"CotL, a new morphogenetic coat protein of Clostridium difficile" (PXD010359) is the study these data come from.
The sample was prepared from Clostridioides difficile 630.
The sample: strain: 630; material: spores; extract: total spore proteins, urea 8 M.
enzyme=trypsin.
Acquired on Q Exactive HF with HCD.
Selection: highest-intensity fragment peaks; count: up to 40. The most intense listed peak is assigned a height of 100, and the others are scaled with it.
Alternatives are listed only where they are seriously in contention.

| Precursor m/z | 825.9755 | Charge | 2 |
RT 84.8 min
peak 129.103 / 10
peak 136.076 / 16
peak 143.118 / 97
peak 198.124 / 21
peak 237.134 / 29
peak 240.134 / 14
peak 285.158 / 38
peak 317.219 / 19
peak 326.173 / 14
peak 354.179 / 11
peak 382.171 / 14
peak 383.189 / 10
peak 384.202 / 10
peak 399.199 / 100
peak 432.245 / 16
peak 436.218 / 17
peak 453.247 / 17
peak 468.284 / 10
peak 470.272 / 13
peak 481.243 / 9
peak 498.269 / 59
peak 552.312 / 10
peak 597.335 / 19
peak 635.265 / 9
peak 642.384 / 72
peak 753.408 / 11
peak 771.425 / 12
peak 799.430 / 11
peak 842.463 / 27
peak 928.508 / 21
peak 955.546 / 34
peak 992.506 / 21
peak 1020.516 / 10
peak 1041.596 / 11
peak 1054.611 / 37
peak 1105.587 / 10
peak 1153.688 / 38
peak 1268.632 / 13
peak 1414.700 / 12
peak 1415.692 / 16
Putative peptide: [Carbamidomethyl]-LNNVVVIAEPIDGLK - 70%; or other - 30%
Peak assignments: 129.10 [y1-18] | 143.12 [a1] | 285.16 [b2] | 317.22 [y3] | 326.17 [internal-PID] | 382.17 [b3-17] | 399.20 [b3] | 432.25 [y4] | 470.27 [a4] | 481.24 [b4-17] | 498.27 [b4] | 597.34 [b5] | 642.38 [y6] | 753.41 [y7-18] | 771.43 [y7] | 842.46 [y8] | 955.55 [y9] | 1054.61 [y10] | 1153.69 [y11]